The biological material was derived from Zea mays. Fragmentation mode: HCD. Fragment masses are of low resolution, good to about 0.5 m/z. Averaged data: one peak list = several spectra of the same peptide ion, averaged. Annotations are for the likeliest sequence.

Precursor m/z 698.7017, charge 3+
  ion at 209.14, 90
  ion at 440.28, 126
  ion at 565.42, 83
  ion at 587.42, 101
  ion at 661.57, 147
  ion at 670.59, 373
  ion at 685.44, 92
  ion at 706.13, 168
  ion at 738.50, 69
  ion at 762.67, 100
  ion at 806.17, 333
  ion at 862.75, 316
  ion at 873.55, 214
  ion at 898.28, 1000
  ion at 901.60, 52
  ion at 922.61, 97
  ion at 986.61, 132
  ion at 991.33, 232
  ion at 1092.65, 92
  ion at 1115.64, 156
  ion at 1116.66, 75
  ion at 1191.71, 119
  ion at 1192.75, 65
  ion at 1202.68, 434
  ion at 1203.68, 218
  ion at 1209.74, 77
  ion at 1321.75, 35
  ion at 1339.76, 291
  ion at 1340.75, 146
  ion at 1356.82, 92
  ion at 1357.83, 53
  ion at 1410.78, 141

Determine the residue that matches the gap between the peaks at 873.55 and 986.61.
The interval measures 113.06 and matches leucine or isoleucine (L/I), residue mass 113.08.

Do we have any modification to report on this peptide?
No, none to report.

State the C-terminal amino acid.
K = lysine.

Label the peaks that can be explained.
670.59 (y11++); 685.44 (y5+); 706.13 (y12++); 738.50 (b7-NH3+); 762.67 (y13++); 806.17 (y14++); 862.75 (y15++); 873.55 (y7+); 898.28 (y16++); 986.61 (y8+); 991.33 (y17++); 1115.64 (y9+); 1116.66 (y9+ iso1); 1202.68 (y10+); 1203.68 (y10+ iso1); 1321.75 (y11-H2O+); 1339.76 (y11+); 1340.75 (y11+ iso1); 1410.78 (y12+)

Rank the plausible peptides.
#1 LWALSLAHSELSTVFYEK	99%

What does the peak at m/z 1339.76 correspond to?
m/z 1339.76 is labelled y11+, which refers to the last 11 residues (HSELSTVFYEK), charge 1+.

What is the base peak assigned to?
mz=898.28; ion=y16++; description=the last 16 residues (ALSLAHSELSTVFYEK), charge 2+